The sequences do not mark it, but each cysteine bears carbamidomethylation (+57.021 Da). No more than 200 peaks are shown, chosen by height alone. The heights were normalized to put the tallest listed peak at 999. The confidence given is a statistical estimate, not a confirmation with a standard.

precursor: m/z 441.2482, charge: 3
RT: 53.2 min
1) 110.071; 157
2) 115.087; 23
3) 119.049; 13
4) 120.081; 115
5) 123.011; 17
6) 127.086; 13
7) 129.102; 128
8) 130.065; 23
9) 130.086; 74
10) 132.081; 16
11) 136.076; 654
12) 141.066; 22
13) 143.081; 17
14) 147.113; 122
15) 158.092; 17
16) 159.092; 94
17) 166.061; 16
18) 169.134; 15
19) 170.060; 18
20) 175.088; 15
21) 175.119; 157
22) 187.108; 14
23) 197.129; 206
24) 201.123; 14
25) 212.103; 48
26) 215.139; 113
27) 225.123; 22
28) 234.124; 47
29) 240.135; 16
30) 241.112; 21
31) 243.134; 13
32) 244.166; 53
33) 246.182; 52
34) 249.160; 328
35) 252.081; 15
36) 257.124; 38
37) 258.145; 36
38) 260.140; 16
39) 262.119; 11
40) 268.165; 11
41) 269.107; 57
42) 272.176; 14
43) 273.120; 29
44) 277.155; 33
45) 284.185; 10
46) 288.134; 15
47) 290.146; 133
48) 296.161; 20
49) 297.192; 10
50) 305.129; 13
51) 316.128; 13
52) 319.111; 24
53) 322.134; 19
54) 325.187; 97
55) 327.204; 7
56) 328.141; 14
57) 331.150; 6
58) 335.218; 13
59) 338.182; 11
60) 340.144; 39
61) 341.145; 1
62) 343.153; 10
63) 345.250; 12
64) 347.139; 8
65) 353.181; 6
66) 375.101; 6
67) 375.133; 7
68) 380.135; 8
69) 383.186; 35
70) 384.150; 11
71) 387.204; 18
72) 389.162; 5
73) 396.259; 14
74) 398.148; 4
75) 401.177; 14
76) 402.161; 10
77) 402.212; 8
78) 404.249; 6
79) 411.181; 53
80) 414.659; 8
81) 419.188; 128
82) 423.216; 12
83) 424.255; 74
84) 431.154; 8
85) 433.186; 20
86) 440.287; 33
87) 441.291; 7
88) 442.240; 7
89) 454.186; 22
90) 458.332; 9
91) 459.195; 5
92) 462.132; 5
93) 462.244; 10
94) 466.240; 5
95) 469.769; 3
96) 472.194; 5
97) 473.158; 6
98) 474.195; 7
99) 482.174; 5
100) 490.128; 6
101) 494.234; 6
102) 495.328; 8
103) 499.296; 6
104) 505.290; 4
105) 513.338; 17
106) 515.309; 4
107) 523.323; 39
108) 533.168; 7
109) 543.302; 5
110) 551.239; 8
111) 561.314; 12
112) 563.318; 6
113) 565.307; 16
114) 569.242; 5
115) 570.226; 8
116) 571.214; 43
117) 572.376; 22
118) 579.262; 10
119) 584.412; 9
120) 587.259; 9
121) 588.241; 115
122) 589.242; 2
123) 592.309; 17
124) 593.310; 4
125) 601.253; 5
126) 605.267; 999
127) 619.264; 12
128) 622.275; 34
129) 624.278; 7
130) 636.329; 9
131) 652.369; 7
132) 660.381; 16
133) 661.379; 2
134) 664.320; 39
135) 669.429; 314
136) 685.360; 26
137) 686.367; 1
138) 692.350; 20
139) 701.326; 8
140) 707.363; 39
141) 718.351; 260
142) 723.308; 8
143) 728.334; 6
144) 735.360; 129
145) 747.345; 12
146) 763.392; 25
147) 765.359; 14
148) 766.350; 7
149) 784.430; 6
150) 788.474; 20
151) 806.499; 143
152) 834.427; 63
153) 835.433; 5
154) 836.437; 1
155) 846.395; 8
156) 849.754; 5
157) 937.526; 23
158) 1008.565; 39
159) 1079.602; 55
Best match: ELAAMHPNIVVK
Confidence in the match: 0.99
Alternative assignments: none found
Calculated monoisotopic mass: 1320.7224 Da
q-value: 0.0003
Ion assignments:
147.113 → y1+
246.182 → y2+
345.250 → y3+
458.332 → y4+
572.376 → y5+
669.429 → y6+
335.218 → y6++
937.526 → y8+
1008.565 → y9+
1079.602 → y10+
243.134 → b2+
129.102 → y1-H2O+
130.086 → y1-NH3+
225.123 → b2-H2O+
296.161 → b3-H2O+
846.395 → b8-H2O+
215.139 → a2+
110.071 → immonium H

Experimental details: Digestion was done with trypsin. Instrument = Orbitrap Exploris 480.